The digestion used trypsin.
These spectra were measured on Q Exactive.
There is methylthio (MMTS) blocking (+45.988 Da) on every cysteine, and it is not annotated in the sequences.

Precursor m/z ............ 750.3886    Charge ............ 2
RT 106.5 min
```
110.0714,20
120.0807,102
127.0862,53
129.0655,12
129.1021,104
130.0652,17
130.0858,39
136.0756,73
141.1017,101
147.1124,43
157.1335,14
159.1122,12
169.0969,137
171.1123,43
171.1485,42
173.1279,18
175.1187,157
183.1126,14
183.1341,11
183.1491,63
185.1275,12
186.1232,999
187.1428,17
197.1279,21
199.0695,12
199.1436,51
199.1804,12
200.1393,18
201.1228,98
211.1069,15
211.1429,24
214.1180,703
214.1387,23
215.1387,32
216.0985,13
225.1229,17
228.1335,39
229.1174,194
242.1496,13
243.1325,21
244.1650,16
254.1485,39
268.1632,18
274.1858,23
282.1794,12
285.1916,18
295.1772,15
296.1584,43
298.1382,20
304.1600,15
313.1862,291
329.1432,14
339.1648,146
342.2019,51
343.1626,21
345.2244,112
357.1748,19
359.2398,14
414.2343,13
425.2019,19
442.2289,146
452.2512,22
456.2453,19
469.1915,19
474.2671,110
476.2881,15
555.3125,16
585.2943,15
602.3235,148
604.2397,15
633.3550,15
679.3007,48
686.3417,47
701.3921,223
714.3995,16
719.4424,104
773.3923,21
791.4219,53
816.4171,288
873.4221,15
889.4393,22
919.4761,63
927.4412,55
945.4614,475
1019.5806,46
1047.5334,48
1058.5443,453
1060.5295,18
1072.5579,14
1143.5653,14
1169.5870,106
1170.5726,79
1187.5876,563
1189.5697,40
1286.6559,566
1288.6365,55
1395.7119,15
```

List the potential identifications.
1. NVVELEDVQEAVR (prob. 99%)

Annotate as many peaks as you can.
186.1232 → a2
214.1180 → b2
1286.6559 → y11
1187.5876 → y10
945.4614 → y8
1058.5443 → y9
313.1862 → b3
816.4171 → y7
701.3921 → y6
229.1174 → int(VE)
175.1187 → y1
602.3235 → y5
442.2289 → b4
339.1648 → int(VQE-H2O)
345.2244 → y3
474.2671 → y4
1169.5870 → y10-H2O
201.1228 → int(VE-CO)
342.2019 → int(VEL)
199.1436 → int(VV)
296.1584 → b3-NH3
171.1123 → int(AV)
171.1485 → int(VV-CO)
228.1335 → int(VQ)
215.1387 → int(EL-CO)
274.1858 → y2
343.1626 → int(DVQ)
243.1325 → int(EL)
425.2019 → b4-NH3
357.1748 → int(VQE)
285.1916 → a3
200.1393 → int(VQ-CO)
225.1229 → int(EL-H2O)
555.3125 → b5
585.2943 → y5-NH3
295.1772 → b3-H2O
211.1069 → int(VE-H2O)
329.1432 → int(QEA)
414.2343 → a4